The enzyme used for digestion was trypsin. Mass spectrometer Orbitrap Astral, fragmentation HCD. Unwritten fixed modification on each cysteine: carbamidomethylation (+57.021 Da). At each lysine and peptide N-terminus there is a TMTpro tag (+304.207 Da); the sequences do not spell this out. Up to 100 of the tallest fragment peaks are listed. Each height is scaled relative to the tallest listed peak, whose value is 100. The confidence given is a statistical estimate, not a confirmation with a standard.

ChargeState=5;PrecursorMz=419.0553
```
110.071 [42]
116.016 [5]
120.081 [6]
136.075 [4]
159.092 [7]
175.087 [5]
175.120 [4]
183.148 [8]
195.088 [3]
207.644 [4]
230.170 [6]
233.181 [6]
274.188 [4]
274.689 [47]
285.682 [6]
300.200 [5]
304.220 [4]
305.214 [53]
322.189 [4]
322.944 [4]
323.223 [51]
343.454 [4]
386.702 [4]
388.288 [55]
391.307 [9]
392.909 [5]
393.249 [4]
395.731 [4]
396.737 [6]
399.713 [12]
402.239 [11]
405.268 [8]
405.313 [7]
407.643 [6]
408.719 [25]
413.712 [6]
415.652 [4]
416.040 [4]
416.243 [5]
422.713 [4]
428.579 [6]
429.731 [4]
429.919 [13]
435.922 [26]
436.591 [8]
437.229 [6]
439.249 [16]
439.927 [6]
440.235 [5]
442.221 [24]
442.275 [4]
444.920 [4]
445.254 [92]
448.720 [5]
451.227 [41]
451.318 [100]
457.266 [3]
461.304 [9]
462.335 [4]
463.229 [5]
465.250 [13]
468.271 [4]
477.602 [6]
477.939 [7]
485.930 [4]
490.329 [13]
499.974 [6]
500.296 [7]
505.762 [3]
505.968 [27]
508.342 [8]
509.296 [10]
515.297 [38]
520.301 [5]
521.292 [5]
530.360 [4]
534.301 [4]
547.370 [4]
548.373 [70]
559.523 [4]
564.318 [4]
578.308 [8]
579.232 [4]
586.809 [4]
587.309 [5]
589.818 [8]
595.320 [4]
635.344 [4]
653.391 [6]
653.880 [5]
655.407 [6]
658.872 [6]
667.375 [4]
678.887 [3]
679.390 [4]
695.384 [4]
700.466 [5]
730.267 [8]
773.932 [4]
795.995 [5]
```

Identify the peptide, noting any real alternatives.
ESWHGKPLPK
Assignment confidence: highly likely

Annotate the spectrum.
110.071,imm(H)
159.092,imm(W)
195.088,internal HG
274.689,y2²⁺
305.214,cleaved tag
413.712,b4-H2O²⁺
415.652,precursor-NH3⁵⁺
422.713,b4²⁺
442.221,b5-H2O²⁺
445.254,b6³⁺
451.227,b5²⁺
451.318,y1
462.335,internal GK-CO
477.602,b7³⁺
477.939,b7³⁺ 13C
490.329,internal GK
515.297,b8³⁺
521.292,b2
530.360,y2-H2O
548.373,y2
658.872,b6-NH3²⁺
667.375,b6²⁺
700.466,internal GKPL

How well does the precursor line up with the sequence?
m/z (calc) = 419.0564; error = -2.7 ppm.

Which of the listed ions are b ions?
b2, b4, b5, b6, b7 and b8.

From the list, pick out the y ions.
y1 and y2.